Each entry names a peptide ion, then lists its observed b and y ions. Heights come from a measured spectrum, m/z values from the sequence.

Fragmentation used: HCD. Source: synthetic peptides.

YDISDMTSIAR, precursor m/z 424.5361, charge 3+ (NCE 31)
175.119 100 y1
246.156 80 y2
279.098 98 b2
359.240 67 y3
446.272 49 y4
547.320 21 y5
880.419 11 y8

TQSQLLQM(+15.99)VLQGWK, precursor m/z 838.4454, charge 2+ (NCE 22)
147.113 57 y1
230.114 77 b2
317.146 15 b3
333.192 15 y2
390.214 100 y3
445.204 23 b4
518.272 61 y4
558.288 43 b5
616.347 4 y10 2+
631.356 39 y5
671.372 38 b6
680.376 9 y11 2+
723.892 69 y12 2+
730.425 23 y6
787.922 4 y13 2+
799.431 15 b7
877.460 45 y7
946.466 10 b8
1005.519 85 y8
1045.535 23 b9
1118.603 75 y9
1158.619 27 b10
1231.687 40 y10
1286.677 35 b11
1343.699 10 b12
1359.745 15 y11
1446.777 60 y12
1529.778 31 b13

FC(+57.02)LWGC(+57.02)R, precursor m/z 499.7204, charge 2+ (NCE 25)
175.119 2 y1
308.106 54 b2
335.150 2 y2
346.171 1 y5 2+
392.171 29 y3
421.190 14 b3
426.186 12 y6 2+
578.250 64 y4
607.270 3 b4
664.291 1 b5
691.334 100 y5
851.365 16 y6

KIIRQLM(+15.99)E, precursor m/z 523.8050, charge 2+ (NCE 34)
148.060 47 y1
242.186 14 b2
295.096 34 y2
320.219 2 b5 2+
355.270 6 b3
376.761 14 b6 2+
408.180 4 y3
450.278 25 b7 2+
511.371 10 b4
639.430 11 b5
692.340 24 y5
752.514 25 b6
805.424 100 y6
918.508 52 y7

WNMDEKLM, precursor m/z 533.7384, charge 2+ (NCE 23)
150.058 100 y1
263.142 46 y2
301.130 56 b2
383.677 2 y6 2+
391.237 11 y3
402.671 2 b6 2+
432.170 9 b3
459.213 13 b7 2+
520.280 14 y4
547.197 6 b4
635.307 34 y5
676.240 4 b5
766.347 89 y6
804.334 8 b6
880.390 42 y7
917.419 22 b7

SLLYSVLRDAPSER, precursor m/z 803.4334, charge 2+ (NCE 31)
175.119 38 y1
201.123 20 b2
304.162 2 y2
314.207 17 b3
391.194 1 y3
415.709 1 y7 2+
477.271 3 b4
488.246 12 y4
521.786 2 y9 2+
559.283 100 y5
564.303 2 b5
565.302 4 y10 2+
646.833 3 y11 2+
663.371 1 b6
674.310 10 y6
703.375 3 y12 2+
759.917 1 y13 2+
776.455 1 b7
830.411 1 y7
932.556 4 b8
943.496 1 y8
1042.564 1 y9
1047.583 63 b9
1118.620 9 b10
1129.596 1 y10
1292.659 1 y11
1302.705 2 b12
1431.748 17 b13

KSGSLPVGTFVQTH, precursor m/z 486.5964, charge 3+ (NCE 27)
156.077 17 y1
216.134 1 b2
242.629 4 y4 2+
257.124 17 y2
285.666 34 b6 2+
316.164 12 y5 2+
335.200 3 b7 2+
360.188 2 b4
363.711 3 b8 2+
366.687 5 y6 2+
385.183 15 y3
395.198 1 y7 2+
414.235 4 b9 2+
473.272 100 b5
484.251 63 y4
493.259 8 y9 2+
570.325 12 b6
631.320 28 y5
669.393 19 b7
726.414 15 b8
732.367 8 y6
789.389 34 y7
827.462 10 b9
888.457 4 y8
974.531 3 b10

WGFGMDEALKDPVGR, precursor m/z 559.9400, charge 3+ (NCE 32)
175.119 6 y1
214.634 2 y4 2+
232.140 4 y2
244.108 15 b2
331.209 1 y3
336.195 6 y6 2+
391.176 2 b3
392.737 2 y7 2+
428.256 100 y8 2+
428.262 100 y4
492.777 9 y9 2+
543.289 31 y5
550.291 14 y10 2+
579.238 1 b5
615.811 8 y11 2+
644.322 38 y12 2+
671.383 20 y6
717.856 26 y13 2+
746.367 47 y14 2+
784.468 12 y7
855.505 13 y8
984.547 6 y9
1007.429 4 b9
1099.574 7 y10
1287.636 2 y12